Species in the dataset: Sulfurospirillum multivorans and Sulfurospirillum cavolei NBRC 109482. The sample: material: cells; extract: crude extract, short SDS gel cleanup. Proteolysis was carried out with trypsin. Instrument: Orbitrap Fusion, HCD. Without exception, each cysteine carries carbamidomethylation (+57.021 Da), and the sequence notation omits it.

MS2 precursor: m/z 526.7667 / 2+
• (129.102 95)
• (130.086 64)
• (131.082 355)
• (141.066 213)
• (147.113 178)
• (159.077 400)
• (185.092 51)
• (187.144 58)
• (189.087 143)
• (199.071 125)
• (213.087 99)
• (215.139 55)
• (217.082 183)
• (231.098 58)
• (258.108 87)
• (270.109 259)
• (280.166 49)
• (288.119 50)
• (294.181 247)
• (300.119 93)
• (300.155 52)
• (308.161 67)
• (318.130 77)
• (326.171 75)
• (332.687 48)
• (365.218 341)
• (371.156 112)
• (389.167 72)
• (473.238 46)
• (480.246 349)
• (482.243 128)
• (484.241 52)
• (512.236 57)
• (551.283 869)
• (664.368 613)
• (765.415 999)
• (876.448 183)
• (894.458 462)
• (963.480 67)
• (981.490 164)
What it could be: {"ASETLADAFK": "high"}
Mods: none | Elemental formula: C46H73N11O17 | Monoisotopic mass: 1051.5186 Da | Mass error: +0.2 ppm | Matched intensity: 96% | Bond coverage: 9 of 9 | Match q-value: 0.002 | Organism: Sulfurospirillum multivorans | Termini: one end was not made by the enzyme | Order taken from the database: none
Fragment ions:
• (129.102 95) y1-H2O
• (130.086 64) y1-NH3
• (131.082 355) a2
• (141.066 213) b2-H2O
• (147.113 178) y1
• (159.077 400) b2
• (185.092 51) ?
• (187.144 58) internal-TL-CO
• (189.087 143) internal-SE-CO
• (199.071 125) internal-SE-H2O
• (213.087 99) internal-ET-H2O
• (215.139 55) internal-TL
• (217.082 183) internal-SE
• (231.098 58) internal-ET
• (258.108 87) internal-ADA
• (270.109 259) b3-H2O
• (280.166 49) ?
• (288.119 50) b3
• (294.181 247) y2
• (300.119 93) internal-SET-H2O
• (300.155 52) internal-LAD
• (308.161 67) ?
• (318.130 77) internal-SET
• (326.171 75) ?
• (332.687 48) y6 2+
• (365.218 341) y3
• (371.156 112) b4-H2O
• (389.167 72) b4
• (473.238 46) ?
• (480.246 349) y4
• (482.243 128) y9-H2O 2+
• (484.241 52) b5-H2O
• (512.236 57) ?
• (551.283 869) y5
• (664.368 613) y6
• (765.415 999) y7
• (876.448 183) y8-H2O
• (894.458 462) y8
• (963.480 67) y9-H2O
• (981.490 164) y9